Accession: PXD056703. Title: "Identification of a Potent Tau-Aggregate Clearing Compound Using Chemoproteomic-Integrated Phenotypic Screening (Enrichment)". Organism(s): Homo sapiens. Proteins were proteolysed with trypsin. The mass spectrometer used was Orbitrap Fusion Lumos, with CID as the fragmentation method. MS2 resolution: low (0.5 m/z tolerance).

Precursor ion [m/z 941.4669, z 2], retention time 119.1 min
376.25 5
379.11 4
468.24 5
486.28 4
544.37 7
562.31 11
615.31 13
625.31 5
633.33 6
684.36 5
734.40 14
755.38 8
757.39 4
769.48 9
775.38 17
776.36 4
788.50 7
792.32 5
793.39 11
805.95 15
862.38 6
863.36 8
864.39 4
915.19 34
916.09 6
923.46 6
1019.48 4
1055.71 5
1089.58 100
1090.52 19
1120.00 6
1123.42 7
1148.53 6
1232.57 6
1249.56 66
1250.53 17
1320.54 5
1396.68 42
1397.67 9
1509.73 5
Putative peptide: ASLTLFC[Carbamidomethyl]PEEGDWK[TMT6plex] (confidence 99%)
Modified residues: carbamidomethylation on C7 and a TMT 6/10/11-plex tag on K14; Formula: C82[13C]4H129N18[15N]O26S; Monoisotopic mass: 1880.9181 Da; Error: +0.6 ppm; Share of listed intensity explained: 80%; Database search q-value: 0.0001; Taxon: Homo sapiens
Peak annotations: {"376.25": "y1", "468.24": "b5-H2O", "486.28": "b5", "544.37": "y2-H2O", "562.31": "y2", "615.31": "b6-H2O", "625.31": "y8 2+", "633.33": "b6", "734.40": "y4", "755.38": "y10 2+", "775.38": "b7-H2O", "776.36": "b7-H2O isotope", "793.39": "b7", "805.95": "y11 2+", "863.36": "y5", "864.39": "y5 isotope", "1019.48": "b9", "1089.58": "y7", "1090.52": "y7 isotope", "1148.53": "b10", "1232.57": "y8-NH3", "1249.56": "y8", "1250.53": "y8 isotope", "1320.54": "b12", "1396.68": "y9", "1397.67": "y9 isotope", "1509.73": "y10"}